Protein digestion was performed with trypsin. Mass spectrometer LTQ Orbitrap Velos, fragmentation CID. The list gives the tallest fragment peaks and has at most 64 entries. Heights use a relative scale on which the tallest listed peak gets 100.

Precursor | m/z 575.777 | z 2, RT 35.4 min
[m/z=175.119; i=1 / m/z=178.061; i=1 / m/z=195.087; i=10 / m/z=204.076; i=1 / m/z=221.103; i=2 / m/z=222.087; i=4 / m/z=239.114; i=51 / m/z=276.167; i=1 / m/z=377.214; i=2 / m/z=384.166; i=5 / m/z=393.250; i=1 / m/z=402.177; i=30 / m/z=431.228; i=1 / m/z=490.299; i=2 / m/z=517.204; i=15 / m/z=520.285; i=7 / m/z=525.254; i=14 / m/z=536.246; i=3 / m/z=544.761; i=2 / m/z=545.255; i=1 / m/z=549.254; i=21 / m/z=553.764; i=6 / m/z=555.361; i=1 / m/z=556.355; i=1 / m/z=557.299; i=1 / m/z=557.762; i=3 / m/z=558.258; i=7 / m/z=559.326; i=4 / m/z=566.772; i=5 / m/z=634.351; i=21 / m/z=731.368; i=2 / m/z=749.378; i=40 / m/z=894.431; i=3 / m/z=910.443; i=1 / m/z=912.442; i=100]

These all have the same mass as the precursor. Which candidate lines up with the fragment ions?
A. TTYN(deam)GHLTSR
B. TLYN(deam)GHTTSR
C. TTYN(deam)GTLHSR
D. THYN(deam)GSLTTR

Option D: THYN(deam)GSLTTR.

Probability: 99%
Ion assignments:
* 175.12 = y1
* 221.10 = b2-H2O
* 239.11 = b2
* 276.17 = y2
* 377.21 = y3
* 384.17 = b3-H2O
* 402.18 = b3
* 490.30 = y4
* 517.20 = b4
* 525.25 = y9²⁺
* 566.77 = precursor-H2O²⁺
* 634.35 = y6
* 731.37 = y7-H2O
* 749.38 = y7
* 894.43 = y8-H2O
* 912.44 = y8